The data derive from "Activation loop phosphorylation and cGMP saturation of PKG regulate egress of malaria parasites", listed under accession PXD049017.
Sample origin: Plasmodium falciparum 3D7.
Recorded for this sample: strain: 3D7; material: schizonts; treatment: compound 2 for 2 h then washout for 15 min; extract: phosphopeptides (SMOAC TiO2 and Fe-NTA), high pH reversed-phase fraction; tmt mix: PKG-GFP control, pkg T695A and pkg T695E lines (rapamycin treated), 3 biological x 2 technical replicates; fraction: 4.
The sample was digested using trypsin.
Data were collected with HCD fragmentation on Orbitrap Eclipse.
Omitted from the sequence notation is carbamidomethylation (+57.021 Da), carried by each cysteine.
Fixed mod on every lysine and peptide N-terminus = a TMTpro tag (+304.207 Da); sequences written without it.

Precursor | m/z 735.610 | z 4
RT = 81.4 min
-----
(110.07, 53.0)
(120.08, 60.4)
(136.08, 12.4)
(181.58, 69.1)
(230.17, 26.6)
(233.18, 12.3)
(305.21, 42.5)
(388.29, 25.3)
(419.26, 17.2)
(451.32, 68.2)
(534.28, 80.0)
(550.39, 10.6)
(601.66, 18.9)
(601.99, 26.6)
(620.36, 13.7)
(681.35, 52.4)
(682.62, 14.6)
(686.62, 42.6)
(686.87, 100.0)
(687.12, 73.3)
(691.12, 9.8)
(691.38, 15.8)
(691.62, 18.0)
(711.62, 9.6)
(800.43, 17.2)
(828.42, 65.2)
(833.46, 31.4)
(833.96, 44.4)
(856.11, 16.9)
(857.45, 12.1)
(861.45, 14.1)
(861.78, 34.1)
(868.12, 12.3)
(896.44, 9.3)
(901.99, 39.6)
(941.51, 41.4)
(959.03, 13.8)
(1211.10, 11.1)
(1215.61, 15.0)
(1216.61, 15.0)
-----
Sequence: NDFFLHS[+79.9663]S[+79.9663]DEERDKK
Confidence: highly likely
Modified residues: phosphorylation on S7 and phosphorylation on S8
Calculated monoisotopic mass: 2938.4085 Da
Share of listed intensity explained: 39%
Bond coverage: 6 of 14
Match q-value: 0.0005
Protein's organism: Plasmodium falciparum
Order not shown by the fragments: H6-K14
Ions assigned: 110.07: imm(H); 120.08: imm(F); 305.21: tag ion; 419.26: b1; 451.32: y1; 534.28: b2; 681.35: b3; 800.43: a4; 828.42: b4; 941.51: b5